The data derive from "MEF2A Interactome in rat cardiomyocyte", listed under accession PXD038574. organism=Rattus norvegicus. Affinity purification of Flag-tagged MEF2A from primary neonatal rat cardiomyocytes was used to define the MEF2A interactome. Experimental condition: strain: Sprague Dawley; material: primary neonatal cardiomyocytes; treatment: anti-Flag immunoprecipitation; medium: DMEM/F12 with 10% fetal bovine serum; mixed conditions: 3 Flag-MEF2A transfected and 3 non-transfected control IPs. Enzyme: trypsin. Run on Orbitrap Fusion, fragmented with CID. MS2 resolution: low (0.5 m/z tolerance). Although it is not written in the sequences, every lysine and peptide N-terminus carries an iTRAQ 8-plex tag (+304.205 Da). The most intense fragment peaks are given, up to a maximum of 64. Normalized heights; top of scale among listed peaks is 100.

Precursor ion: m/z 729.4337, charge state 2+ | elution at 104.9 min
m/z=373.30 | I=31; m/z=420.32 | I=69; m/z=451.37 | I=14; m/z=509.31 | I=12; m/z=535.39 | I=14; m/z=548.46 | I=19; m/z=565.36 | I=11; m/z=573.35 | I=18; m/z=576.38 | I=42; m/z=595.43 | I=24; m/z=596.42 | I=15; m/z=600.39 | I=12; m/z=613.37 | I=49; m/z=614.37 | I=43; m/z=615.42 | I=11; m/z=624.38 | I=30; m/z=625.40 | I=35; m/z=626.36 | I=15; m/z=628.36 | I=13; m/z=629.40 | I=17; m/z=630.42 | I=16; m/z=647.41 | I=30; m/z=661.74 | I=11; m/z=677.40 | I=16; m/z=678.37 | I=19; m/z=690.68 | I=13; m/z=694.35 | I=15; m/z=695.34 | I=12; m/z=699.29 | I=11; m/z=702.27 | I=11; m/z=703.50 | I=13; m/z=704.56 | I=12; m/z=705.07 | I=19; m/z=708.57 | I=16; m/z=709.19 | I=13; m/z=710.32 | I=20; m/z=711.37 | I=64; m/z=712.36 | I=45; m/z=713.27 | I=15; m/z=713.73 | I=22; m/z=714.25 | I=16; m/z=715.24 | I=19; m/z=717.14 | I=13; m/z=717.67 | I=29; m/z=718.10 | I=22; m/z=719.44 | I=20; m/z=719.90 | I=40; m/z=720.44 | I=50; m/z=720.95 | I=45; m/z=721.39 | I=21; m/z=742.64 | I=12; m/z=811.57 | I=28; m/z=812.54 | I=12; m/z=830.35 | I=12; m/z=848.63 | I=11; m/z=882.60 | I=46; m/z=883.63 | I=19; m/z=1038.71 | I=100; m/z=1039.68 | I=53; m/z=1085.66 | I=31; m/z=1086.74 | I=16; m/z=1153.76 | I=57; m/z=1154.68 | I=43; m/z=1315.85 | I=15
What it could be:
#1 N(deam)GVAPIIDVVR (0.95)
Matched intensity: 35%; Bonds covered: 4 of 10; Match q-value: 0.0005; Measured neutral mass: 1456.853 Da; Residues whose order the peaks leave open: G2-V3, P5-D8, V9-R11
Labelled peaks: 373.30 y3, 420.32 b1, 548.46 a3, 576.38 b3, 629.40 b4-18, 647.41 b4, 720.44 precursor-18^2+, 811.57 y7, 812.54 y7 iso1, 882.60 y8, 883.63 y8 iso1, 1038.71 y10, 1039.68 y10 iso1, 1085.66 b8, 1086.74 b8 iso1